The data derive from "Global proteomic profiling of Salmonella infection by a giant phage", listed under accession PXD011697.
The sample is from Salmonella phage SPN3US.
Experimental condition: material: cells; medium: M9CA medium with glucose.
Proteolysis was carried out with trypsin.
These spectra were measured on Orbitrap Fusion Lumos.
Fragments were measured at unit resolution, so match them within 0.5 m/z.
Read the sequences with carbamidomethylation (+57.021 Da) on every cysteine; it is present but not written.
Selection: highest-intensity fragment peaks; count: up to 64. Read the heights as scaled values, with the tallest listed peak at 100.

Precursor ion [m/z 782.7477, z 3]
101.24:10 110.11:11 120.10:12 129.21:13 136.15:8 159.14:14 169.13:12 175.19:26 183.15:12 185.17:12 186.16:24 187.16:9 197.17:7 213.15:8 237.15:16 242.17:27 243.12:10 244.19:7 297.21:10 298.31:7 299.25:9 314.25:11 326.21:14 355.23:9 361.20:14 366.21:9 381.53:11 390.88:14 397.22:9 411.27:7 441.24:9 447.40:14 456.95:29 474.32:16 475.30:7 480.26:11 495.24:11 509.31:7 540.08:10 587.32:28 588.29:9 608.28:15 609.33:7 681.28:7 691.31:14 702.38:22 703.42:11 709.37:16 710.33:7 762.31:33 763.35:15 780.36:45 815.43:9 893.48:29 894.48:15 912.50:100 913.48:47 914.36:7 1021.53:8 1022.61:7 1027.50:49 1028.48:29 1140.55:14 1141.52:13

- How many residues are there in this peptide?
  Residues: 21.

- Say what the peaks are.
  - y8, 912.50
- y9, 1027.50
- y8 M+1, 913.48
- b7, 780.36
- b7-18, 762.31
- y9 M+1, 1028.48
- y8(2+), 456.95
- b8, 893.48
- y5, 587.32
- y1, 175.19
- y6, 702.38
- y4, 474.32
- b2, 237.15
- b6, 709.37
- b7-18 M+1, 763.35
- b5, 608.28
- y10, 1140.55
- y3, 361.20
- b8(2+), 447.40
- b6-18, 691.31
- b7(2+), 390.88
- y10 M+1, 1141.52
- b4, 495.24
- y6 M+1, 703.42
- Imm-H, 110.11
- b10(2+), 540.08
- y5 M+1, 588.29
- b3, 366.21
- y7, 815.43
- b6(2+), 355.23
- b9, 1021.53
- b6 M+1, 710.33
- a6, 681.28
- b5 M+1, 609.33

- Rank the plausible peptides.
  VHEELTALQGQIDPLDIIADR, confident, 99%

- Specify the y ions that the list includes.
  y1, y3, y4, y5, y6, y7, y8, y9 and y10.

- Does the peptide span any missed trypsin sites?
  It has none.

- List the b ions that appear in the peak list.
  b2, b3, b4, b5, b6, b7, b8, b9 and b10.

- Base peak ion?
  The peak at m/z 912.50 comes from y8, that is, the last 8 residues (PLDIIADR), charge 1+.